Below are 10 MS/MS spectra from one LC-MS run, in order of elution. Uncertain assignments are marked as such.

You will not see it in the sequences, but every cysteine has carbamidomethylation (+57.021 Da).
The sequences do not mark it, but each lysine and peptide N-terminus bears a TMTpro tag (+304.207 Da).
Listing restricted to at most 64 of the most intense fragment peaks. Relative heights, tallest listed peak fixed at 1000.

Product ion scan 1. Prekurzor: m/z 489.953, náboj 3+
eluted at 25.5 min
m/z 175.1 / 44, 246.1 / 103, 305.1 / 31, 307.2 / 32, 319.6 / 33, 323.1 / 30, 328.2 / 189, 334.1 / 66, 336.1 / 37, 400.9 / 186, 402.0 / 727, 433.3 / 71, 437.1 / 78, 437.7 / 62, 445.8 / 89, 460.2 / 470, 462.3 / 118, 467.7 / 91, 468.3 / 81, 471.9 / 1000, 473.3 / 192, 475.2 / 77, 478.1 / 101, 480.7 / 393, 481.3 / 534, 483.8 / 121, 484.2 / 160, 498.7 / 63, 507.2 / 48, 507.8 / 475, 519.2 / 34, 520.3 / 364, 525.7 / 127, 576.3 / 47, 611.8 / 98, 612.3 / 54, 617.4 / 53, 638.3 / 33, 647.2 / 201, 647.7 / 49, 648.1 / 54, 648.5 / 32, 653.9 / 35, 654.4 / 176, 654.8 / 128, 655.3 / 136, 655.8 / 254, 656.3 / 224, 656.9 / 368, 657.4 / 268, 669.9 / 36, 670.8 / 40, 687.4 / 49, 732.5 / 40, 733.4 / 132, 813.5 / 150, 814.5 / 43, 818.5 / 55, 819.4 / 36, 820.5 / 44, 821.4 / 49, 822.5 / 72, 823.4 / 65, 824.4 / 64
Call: no reliable match

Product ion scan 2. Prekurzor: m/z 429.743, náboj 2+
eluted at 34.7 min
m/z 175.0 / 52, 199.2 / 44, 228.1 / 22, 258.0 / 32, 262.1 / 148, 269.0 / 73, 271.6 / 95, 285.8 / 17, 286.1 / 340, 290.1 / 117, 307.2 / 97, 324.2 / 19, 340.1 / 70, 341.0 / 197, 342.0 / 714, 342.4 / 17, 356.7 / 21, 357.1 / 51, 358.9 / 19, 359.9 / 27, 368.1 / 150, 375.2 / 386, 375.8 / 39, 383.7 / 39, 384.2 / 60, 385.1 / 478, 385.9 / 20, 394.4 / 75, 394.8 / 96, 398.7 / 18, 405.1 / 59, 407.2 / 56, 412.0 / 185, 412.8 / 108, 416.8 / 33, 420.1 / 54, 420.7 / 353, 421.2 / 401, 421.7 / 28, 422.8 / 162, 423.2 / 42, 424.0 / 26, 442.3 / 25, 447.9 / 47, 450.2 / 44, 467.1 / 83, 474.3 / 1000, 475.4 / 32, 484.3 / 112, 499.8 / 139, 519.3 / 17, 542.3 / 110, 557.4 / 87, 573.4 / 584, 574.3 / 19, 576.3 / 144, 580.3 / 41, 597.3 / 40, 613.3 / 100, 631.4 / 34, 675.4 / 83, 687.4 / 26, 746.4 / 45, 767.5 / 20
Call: no confident match

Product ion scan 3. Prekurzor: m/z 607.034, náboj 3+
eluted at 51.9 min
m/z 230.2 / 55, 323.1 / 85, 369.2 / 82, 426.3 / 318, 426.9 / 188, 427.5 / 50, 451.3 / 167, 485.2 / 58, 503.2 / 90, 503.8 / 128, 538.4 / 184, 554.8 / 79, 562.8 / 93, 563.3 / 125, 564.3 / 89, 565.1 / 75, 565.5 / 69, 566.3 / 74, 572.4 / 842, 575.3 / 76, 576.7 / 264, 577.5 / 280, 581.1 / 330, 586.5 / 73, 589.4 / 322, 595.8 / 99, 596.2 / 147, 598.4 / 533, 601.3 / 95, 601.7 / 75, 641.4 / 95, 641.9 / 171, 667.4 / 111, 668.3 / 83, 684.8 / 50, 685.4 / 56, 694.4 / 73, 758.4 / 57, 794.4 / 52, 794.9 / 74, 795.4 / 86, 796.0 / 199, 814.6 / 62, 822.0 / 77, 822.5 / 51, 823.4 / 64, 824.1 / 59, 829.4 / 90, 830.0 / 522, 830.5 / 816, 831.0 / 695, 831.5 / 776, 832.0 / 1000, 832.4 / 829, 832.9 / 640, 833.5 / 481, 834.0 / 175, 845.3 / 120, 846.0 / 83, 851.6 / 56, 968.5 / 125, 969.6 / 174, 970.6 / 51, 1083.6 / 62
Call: KNPGFESK (80%); or anything else (20%)
What each peak is:
mz,ion
369.2,b1++
426.3,b2++
451.3,y1
503.2,b4++
538.4,y2
576.7,b5++
601.3,precursor-H2O+++
641.9,b6++
667.4,y3
684.8,b7++
814.6,y4
851.6,b2
968.5,y6

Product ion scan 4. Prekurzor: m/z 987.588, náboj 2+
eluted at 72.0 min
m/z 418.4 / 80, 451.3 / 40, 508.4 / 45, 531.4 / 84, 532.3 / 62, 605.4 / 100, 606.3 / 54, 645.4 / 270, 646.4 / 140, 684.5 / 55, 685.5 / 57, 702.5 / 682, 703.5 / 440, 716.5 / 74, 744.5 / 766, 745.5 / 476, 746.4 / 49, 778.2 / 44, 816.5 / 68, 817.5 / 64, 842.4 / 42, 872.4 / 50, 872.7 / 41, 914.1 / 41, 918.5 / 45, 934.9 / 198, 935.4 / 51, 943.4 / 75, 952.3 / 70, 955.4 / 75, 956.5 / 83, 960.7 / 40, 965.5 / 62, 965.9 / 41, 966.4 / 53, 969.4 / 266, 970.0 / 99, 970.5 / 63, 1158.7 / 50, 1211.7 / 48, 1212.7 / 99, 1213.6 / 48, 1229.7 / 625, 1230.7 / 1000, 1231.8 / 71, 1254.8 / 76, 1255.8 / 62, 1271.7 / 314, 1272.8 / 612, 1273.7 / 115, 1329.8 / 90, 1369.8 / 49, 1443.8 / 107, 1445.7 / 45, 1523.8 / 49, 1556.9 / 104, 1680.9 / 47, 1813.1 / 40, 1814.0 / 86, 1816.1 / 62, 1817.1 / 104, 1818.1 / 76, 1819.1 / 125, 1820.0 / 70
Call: LLNVPGGTTNPPGK picked at isotope +1 (90%)
Elemental formula: C76[13C]14H151N19[15N]4O25
What each peak is:
mz,ion
418.4,b1
451.3,y1
508.4,y2
531.4,b2
605.4,y3
645.4,b3
646.4,b3 M+1
684.5,y4-H2O
685.5,y4-NH3
702.5,y4
716.5,a4
744.5,b4
745.5,b4 M+1
816.5,y5
1211.7,y10-H2O
1212.7,y10-NH3
1213.6,y10-NH3 M+1
1229.7,y10
1254.8,b10-NH3
1255.8,b10-NH3 M+1
1271.7,b10

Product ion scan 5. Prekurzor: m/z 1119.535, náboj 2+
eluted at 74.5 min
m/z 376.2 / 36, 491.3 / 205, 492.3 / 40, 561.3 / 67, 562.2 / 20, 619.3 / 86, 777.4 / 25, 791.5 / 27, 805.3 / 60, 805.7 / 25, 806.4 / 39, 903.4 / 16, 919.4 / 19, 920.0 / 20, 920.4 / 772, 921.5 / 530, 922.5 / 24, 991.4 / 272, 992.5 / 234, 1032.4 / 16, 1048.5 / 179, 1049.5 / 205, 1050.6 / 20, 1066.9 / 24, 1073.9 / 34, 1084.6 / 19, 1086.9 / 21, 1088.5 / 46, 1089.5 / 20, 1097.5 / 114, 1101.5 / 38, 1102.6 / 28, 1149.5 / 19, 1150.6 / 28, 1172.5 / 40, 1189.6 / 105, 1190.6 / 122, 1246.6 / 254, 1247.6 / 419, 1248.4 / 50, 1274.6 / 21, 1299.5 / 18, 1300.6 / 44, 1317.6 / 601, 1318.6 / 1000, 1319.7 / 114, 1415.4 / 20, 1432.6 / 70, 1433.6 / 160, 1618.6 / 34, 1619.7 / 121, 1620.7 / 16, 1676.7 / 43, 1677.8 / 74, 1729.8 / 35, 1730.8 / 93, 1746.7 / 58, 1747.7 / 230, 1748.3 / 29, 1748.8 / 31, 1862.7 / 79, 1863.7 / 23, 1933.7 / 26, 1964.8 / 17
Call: no confident match

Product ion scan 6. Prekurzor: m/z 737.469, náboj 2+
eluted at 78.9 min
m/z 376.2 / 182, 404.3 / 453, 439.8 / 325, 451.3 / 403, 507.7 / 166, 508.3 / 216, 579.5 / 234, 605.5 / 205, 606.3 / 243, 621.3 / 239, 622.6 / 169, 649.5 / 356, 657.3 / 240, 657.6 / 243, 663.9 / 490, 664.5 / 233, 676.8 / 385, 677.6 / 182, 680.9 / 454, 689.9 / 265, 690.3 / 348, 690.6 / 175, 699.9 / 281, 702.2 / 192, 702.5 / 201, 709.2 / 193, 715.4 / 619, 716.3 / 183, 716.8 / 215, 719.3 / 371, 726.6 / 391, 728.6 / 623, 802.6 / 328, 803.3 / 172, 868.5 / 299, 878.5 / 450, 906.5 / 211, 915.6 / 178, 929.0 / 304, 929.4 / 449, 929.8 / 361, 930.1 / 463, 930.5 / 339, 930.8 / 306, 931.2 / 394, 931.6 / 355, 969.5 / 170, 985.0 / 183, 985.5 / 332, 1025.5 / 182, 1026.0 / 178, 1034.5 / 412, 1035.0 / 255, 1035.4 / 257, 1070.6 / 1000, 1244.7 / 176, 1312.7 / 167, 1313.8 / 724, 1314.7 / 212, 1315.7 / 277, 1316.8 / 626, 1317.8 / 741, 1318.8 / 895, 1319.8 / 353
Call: VTTPVIVLTAR (65%); or anything else (35%)
What each peak is:
mz,ion
376.2,a1
404.3,b1
606.3,b3
728.6,precursor-H2O++
802.6,b5
868.5,y8
915.6,b6
969.5,y9
1070.6,y10

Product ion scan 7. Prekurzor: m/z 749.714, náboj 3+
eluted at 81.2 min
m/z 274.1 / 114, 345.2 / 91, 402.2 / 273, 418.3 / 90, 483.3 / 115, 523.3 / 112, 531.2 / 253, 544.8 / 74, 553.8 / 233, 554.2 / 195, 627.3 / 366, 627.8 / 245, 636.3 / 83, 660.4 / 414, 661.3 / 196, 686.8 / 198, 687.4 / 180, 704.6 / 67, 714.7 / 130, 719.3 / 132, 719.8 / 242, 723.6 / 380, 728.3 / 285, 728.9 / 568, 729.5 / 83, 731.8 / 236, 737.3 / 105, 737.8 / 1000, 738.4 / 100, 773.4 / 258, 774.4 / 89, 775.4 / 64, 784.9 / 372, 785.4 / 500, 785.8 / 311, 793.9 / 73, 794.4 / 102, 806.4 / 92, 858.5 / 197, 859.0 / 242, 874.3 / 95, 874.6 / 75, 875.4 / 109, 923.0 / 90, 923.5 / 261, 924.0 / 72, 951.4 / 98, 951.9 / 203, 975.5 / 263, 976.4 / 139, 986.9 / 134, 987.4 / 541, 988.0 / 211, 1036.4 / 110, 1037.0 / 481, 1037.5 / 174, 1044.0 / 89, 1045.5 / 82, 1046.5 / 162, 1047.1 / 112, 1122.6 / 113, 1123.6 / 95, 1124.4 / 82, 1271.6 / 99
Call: unidentified

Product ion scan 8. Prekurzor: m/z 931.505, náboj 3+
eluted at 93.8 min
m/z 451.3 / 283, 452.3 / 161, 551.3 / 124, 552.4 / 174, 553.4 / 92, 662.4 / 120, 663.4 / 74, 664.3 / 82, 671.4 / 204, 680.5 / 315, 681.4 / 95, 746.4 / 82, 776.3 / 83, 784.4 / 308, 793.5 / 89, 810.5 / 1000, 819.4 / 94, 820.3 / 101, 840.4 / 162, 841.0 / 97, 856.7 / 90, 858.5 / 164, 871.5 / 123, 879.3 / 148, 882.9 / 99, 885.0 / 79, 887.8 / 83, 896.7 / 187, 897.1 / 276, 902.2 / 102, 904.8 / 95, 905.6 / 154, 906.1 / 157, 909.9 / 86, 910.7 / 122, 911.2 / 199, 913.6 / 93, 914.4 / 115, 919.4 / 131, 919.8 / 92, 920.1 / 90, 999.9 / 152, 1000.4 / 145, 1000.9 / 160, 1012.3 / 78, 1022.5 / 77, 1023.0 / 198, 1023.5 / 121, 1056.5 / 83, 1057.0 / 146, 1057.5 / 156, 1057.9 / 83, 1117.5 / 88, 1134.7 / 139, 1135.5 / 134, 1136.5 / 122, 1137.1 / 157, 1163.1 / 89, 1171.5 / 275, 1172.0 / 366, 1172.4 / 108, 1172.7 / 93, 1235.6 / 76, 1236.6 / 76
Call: no reliable match

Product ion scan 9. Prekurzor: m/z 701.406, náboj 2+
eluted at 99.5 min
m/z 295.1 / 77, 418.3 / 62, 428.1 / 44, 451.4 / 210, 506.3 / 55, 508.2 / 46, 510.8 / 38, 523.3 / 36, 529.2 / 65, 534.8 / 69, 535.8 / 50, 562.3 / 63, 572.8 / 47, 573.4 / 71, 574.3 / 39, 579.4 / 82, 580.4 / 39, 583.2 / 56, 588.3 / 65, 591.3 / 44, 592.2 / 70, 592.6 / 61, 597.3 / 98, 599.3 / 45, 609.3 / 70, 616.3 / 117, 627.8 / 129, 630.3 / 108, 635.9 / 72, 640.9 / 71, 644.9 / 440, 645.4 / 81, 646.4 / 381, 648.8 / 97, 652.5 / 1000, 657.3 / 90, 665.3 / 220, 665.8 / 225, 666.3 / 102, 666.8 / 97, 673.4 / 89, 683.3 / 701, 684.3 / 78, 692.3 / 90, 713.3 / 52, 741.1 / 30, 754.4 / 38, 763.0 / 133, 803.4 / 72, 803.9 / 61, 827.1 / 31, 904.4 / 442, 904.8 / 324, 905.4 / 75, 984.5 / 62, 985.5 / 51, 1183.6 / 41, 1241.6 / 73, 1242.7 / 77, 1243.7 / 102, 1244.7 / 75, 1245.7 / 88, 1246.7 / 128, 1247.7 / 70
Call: none found

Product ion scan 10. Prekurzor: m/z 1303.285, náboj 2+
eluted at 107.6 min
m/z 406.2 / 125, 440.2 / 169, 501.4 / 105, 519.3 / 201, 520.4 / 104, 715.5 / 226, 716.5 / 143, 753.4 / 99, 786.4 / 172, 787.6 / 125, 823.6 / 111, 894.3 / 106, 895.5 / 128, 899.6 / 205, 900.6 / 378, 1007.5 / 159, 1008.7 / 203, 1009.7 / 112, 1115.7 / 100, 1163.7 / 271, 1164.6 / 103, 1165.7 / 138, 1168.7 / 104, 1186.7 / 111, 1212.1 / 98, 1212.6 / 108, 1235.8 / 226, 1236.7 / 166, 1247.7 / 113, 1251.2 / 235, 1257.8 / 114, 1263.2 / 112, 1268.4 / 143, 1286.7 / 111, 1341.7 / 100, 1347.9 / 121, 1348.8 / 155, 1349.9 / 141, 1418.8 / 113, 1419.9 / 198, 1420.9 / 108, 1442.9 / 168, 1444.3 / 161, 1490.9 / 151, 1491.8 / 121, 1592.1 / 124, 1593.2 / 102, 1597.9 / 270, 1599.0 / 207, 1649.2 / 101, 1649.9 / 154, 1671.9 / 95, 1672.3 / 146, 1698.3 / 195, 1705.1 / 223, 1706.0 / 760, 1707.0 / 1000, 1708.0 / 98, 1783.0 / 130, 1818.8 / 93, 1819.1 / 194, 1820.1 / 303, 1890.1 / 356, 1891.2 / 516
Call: unknown

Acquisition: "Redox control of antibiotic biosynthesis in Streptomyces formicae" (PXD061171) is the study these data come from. Sample organism: Streptomyces formicae. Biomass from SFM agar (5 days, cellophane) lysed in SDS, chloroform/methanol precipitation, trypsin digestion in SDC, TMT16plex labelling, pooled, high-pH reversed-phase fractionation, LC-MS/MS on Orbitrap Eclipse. Sample conditions: material: whole-cell biomass; medium: SFM agar; time: 5 days growth. Proteolytic enzyme: trypsin. The spectra come from Orbitrap Eclipse, and fragmentation was by CID. Fragments were measured at unit resolution, so match them within 0.5 m/z.